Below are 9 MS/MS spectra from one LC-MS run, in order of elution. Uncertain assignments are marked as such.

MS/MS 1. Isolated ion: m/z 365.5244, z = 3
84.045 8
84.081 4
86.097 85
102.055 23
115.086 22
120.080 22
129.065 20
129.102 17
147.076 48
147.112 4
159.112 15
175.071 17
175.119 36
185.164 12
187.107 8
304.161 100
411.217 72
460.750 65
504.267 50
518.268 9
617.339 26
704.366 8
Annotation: 175.12 = y1; 304.16 = y2; 411.22 = y6++; 460.75 = y7++; 504.27 = y8++; 175.07 = b2; 147.08 = a2; 159.11 = internal SV-CO; 187.11 = internal SV; 518.27 = internal FVRD; 84.05 = E-H2O immonium; 102.06 = E immonium; 120.08 = F immonium
Sequences that fit: {"SSVFVRDER": "secure, 99%"}
Monoisotopic mass: 1093.5516 Da
From protein: Flagellar M-ring protein (fliF, Q88ET4)
Protein's organism: Pseudomonas putida

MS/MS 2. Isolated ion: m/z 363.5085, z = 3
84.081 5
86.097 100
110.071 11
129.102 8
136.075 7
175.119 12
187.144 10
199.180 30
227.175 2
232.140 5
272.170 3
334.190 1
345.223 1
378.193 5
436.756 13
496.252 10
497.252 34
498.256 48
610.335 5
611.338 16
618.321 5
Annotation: 175.12 = y1; 232.14 = y2; 345.22 = y3; 618.32 = y6; 378.19 = y7++; 86.10 = L/I immonium; 110.07 = H immonium
Sequences that fit: {"ADFHASDIGR": "secure, 99%"}
Monoisotopic mass: 1087.5047 Da
From protein: UDP-N-acetylmuramoyl-tripeptide--D-alanyl-D-alanine ligase (murF, Q88N80)
Protein's organism: Pseudomonas putida

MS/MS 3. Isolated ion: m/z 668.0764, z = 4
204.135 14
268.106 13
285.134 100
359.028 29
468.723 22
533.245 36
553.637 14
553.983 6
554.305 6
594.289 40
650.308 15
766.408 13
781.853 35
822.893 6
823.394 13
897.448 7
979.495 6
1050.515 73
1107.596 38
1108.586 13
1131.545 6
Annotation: 766.41 = y6; 897.45 = y7; 1107.60 = y9; 554.31 = y9++; 468.72 = b8++; 533.25 = b9++; 781.85 = b14++
Sequences that fit: {"RRGHNEADEPNGTQPLMYQQISK": "uncertain, 60%"}

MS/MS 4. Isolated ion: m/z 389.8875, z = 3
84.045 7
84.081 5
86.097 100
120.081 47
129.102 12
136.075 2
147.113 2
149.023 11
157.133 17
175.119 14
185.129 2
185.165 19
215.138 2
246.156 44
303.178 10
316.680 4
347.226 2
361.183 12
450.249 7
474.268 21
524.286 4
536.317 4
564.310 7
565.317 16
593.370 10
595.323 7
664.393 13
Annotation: 175.12 = y1; 246.16 = y2; 361.18 = y3; 474.27 = y4; 524.29 = b5; 595.32 = b6; 84.05 = Q-NH3 immonium; 86.10 = L/I immonium
Sequences that fit: {"LPNAQAVLDAR": "secure, 99%"}
Monoisotopic mass: 1166.6408 Da
From protein: ATP-dependent RNA helicase DeaD (deaD, Q88LR1)
Protein's organism: Pseudomonas putida

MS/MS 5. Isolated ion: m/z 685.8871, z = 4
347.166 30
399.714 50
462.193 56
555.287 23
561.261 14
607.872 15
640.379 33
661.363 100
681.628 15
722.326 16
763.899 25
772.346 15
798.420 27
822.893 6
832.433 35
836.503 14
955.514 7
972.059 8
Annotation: 661.36 = y7; 798.42 = y8; 399.71 = y8++; 763.90 = y15++; 832.43 = y16++; 555.29 = y16+++; 640.38 = b6; 836.50 = b8; 607.87 = b11++; 972.06 = b18++; 681.63 = parent-NH3++++
Sequences that fit: {"ARELGLPVKLHAEQLSSLHGSSLAAR": "uncertain, 60%"}

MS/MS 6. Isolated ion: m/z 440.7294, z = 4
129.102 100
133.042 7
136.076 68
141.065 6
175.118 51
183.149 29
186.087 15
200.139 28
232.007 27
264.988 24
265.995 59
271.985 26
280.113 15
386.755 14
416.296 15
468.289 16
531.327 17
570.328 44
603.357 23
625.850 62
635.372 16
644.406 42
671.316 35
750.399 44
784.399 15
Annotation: 175.12 = y1; 416.30 = y3; 531.33 = y4; 644.41 = y5; 386.76 = y6++; 468.29 = y7++; 570.33 = y9++; 186.09 = b2; 200.14 = y3-NH3++; 625.85 = y10-NH3++; 133.04 = C(cam) immonium; 136.08 = Y immonium
Sequences that fit: {"ANC[+57.0215]FQGFYKLDKLR": "secure, 99%"}
Monoisotopic mass: 1758.8876 Da
From protein: ADP-ribose pyrophosphatase (nudF, Q88DA8)
Protein's organism: Pseudomonas putida

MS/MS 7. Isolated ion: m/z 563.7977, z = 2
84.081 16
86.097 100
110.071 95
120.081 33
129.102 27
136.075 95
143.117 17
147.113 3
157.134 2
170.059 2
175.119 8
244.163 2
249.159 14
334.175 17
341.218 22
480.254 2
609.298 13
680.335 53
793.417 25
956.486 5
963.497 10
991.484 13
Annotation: 175.12 = y1; 480.25 = y4; 609.30 = y5; 680.34 = y6; 793.42 = y7; 956.49 = y8; 334.18 = b3; 143.12 = a2; 86.10 = L/I immonium; 120.08 = F immonium; 136.08 = Y immonium
Sequences that fit: {"GLYLAESFAR": "probable, 95%", "GIYLAESFAR": "outside chance, 5%"}
The I/L forms fit the peaks equally well.
Monoisotopic mass: 1125.5819 Da
From protein: Metal ABC transporter ATPase (PP_4933, Q88D94)
Protein's organism: Pseudomonas putida

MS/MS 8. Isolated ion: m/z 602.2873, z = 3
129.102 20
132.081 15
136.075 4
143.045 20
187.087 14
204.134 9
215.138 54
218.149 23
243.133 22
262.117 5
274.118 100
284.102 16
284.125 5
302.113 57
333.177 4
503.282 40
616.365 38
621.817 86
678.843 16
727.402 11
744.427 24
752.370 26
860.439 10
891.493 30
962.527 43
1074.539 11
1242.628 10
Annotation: 218.15 = y2; 333.18 = y3; 860.44 = y7; 1074.54 = y9; 1242.63 = y11; 621.82 = y11++; 678.84 = y12++; 752.37 = y13++; 302.11 = b2; 129.10 = y1-H2O; 284.10 = b2-H2O; 274.12 = a2; 215.14 = internal EI-CO; 243.13 = internal EI; 262.12 = internal FN; 284.13 = internal PAD
Sequences that fit: {"DWFNPADVEIERDAK": "secure, 99%"}
Monoisotopic mass: 1803.8428 Da
From protein: Leucine--tRNA ligase (leuS, Q88DN1)
Protein's organism: Pseudomonas putida

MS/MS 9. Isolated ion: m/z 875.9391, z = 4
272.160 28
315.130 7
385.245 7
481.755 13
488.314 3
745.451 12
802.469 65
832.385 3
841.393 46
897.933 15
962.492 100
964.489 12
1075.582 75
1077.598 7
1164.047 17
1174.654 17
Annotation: 488.31 = y4; 745.45 = y7; 802.47 = y8; 962.49 = y9; 481.76 = y9++; 1075.58 = y10; 1174.65 = y11; 272.16 = b3; 385.25 = b4; 841.39 = b15++; 897.93 = b16++; 1164.05 = b21++; 832.39 = b15-H2O++; 315.13 = internal GEQ
Sequences that fit: {"TGIIETTFKDETETDLFGEQAVLC[+57.0215]GGTVELVK": "probable, 90%"}
Monoisotopic mass: 3499.7280 Da
From protein: Ketol-acid reductoisomerase (NADP(+)) (ilvC, Q88DZ0)
Protein's organism: Pseudomonas putida

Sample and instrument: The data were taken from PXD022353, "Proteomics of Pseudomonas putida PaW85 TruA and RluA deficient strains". Sample origin: Pseudomonas putida KT2440. Conditions of this sample: strain: PaW85 (KT2440 isogenic); material: whole cells; genotype: truA deletion; medium: M9 glucose + casamino acids; time: mid-log phase. Digestion protease: trypsin. MS/MS acquired on LTQ Orbitrap XL.